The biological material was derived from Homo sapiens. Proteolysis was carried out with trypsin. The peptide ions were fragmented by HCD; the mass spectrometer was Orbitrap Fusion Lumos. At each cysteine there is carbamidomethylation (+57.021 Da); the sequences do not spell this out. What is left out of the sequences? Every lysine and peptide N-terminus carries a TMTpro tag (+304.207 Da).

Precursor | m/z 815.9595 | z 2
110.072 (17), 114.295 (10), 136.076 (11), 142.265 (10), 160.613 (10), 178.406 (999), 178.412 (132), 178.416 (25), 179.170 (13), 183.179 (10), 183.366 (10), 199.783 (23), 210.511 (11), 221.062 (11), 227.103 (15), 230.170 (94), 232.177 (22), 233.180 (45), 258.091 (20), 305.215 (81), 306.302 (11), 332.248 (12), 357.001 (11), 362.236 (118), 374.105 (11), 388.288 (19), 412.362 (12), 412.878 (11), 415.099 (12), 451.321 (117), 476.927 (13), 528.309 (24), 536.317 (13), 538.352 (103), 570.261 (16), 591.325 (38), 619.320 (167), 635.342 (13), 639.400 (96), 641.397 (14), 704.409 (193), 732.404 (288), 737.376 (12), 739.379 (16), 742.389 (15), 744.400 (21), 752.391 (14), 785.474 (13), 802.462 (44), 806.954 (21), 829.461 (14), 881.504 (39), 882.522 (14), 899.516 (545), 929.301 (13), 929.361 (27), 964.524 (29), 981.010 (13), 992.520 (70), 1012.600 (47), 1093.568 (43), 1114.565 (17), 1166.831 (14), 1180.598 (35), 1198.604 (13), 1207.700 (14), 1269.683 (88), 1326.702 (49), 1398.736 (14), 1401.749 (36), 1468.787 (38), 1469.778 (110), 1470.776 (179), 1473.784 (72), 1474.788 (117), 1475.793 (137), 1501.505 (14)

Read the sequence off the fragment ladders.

Neutral mass 1629.904 Da (precursor m/z 815.9595, 2+).

Reading the y ions from the C-terminus, with water plus a proton (19.018) as the start:
y1 451.321: +432.303 = K(+304.21)
y2 538.352: +87.031 = S
y3 639.400: +101.048 = T
y4 802.462: +163.062 = Y
y5 899.516: +97.054 = P
y6 1012.600: +113.084 = L/I
y8 1269.683: +257.083 = a gap that could be C(+57.02) + P, or E + Q
Going from the last y ion to the whole peptide (MH+): 361.23 = G with the terminal +304.21

Reading the b ions from the N-terminus, with a proton (1.007) as the start:
b1 362.236: +361.229 = G with the terminal +304.21
b3 619.320: +257.084 = a gap that could be C(+57.02) + P, or E + Q
b4 732.404: +113.084 = L/I
b5 829.461: +97.057 = P
b6 992.520: +163.059 = Y
b7 1093.568: +101.048 = T
b8 1180.598: +87.030 = S
Last b ion to whole peptide (MH+, less water): 432.30 = K(+304.21)

Putting the steps together: G(257.084 Da)LPYTSK. This is not a full sequence. Each L may be isoleucine.

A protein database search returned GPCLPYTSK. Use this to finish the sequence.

The gap of 257.084 is PC[+57.0215], calculated 257.083.
Its calculated mass is 1629.905 Da, and the precursor gives 1629.904.

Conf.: firm, 99%
Peak assignments: {"136.076": "immonium Y", "305.215": "tag ion", "362.236": "b1", "451.321": "y1", "538.352": "y2", "591.325": "a3", "619.320": "b3", "635.342": "y8(2+)", "639.400": "y3", "704.409": "a4", "732.404": "b4", "802.462": "y4", "806.954": "precursor-H2O(2+)", "829.461": "b5", "881.504": "y5-H2O", "899.516": "y5", "964.524": "a6", "992.520": "b6", "1012.600": "y6", "1093.568": "b7", "1180.598": "b8", "1269.683": "y8"}